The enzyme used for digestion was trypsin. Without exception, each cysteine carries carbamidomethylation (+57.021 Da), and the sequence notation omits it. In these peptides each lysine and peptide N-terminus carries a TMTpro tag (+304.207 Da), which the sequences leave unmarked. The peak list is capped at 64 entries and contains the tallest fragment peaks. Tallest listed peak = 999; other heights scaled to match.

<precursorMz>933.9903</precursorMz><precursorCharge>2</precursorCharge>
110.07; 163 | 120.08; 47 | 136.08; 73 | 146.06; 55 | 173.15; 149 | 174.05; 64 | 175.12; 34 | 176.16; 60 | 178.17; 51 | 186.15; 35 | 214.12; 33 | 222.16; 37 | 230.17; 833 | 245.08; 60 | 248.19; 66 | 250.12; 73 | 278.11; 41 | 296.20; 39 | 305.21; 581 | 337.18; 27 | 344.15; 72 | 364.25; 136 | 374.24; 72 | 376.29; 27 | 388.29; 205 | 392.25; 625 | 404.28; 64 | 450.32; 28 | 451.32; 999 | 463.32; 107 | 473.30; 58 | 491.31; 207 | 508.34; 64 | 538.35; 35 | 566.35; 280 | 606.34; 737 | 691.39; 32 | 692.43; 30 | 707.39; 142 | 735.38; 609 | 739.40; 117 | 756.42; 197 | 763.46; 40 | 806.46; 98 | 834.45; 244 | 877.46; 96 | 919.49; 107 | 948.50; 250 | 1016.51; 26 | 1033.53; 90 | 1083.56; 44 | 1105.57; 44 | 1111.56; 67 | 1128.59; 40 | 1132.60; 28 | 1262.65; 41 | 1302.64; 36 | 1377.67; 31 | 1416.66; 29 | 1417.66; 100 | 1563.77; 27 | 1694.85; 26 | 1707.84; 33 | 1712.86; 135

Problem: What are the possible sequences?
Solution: SVDEVNYW[+3.9949]DK - highly likely, 90%

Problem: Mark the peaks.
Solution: y1 = 451.32, y2 = 566.35, y3 = 756.42, y4 = 919.49, y5 = 1033.53, y6 = 1132.60, b1 = 392.25, b2 = 491.31, b3 = 606.34, b4 = 735.38, b5 = 834.45, b6 = 948.50, b7 = 1111.56, b9 = 1416.66, y3-NH3 = 739.40, y5-NH3 = 1016.51, b2-H2O = 473.30, a1 = 364.25, a2 = 463.32, a4 = 707.39, a5 = 806.46, a7 = 1083.56, int. VN = 214.12, int. DE = 245.08, int. NY-CO = 250.12, int. NY = 278.11, int. VDE = 344.15, Y immonium = 136.08, cleaved tag = 305.21

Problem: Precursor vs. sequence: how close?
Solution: Theoretical m/z = 933.9901, thus error = +0.2 ppm.

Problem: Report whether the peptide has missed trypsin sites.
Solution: Count: 0.

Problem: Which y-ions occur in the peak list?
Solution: y1, y2, y3, y4, y5 and y6.